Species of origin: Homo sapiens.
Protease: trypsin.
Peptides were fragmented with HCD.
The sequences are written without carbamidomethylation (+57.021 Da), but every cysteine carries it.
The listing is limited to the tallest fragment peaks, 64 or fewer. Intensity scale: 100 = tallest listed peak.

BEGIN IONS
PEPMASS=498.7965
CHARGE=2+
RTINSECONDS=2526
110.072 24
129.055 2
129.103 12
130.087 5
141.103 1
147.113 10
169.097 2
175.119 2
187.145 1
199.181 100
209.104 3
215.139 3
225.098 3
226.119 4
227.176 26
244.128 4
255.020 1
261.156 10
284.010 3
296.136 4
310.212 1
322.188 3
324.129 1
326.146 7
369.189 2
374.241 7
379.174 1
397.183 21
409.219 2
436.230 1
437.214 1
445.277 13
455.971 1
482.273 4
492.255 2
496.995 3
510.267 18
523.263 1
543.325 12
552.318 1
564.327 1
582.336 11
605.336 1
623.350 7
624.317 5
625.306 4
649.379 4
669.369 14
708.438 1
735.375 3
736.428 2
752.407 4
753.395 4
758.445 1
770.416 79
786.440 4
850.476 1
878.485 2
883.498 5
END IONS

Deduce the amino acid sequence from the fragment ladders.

Neutral precursor mass: 995.578 Da, from m/z 498.7965 at charge 2+.

With water plus a proton (19.018) as the starting point, the y ladder from the C-terminus reads:
y1 147.113: +128.095 = K
y2 261.156: +114.043 = N
y3 374.241: +113.085 = L/I
y4 445.277: +71.036 = A
y5 582.336: +137.059 = H
y6 669.369: +87.033 = S
y7 770.416: +101.047 = T
y8 883.498: +113.082 = L/I
Spacing between the final y ion and MH+: 113.09 = L/I

b fragments, read from the N-terminus, starting with one proton (1.007):
b2 227.176: +226.169 = possibly L/I + L/I
b(n) 552.318: +325.142 = residues not identified by this step
b(n) 623.350: +71.032 = A
b(n) 850.476: +227.126 = a gap (could be A + R, or L/I + N, or Q + V, in either order)
From the final b ion to the whole peptide (MH+ minus water): 128.10 = K

Record: peptide LITSHAINK, matched; mass 995.576 Da, calculated. The masses do not tell L from I, so that choice is not read from the ladders.

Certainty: 0.99
Peak assignments: H immonium = 110.072 | y1-H2O = 129.103 | y1-NH3 = 130.087 | y1 = 147.113 | int IT-CO = 187.145 | a2 = 199.181 | int HA = 209.104 | int IT = 215.139 | int SH = 225.098 | b2 = 227.176 | y2-NH3 = 244.128 | y2 = 261.156 | int SHA = 296.136 | b3-H2O = 310.212 | int HAI = 322.188 | int TSH = 326.146 | y3 = 374.241 | int TSHA = 397.183 | int SHAI = 409.219 | int HAIN = 436.230 | y4 = 445.277 | b5 = 552.318 | y5 = 582.336 | b6-H2O = 605.336 | b6 = 623.350 | y6 = 669.369 | y7-H2O = 752.407 | y7-NH3 = 753.395 | y7 = 770.416 | b8 = 850.476 | y8 = 883.498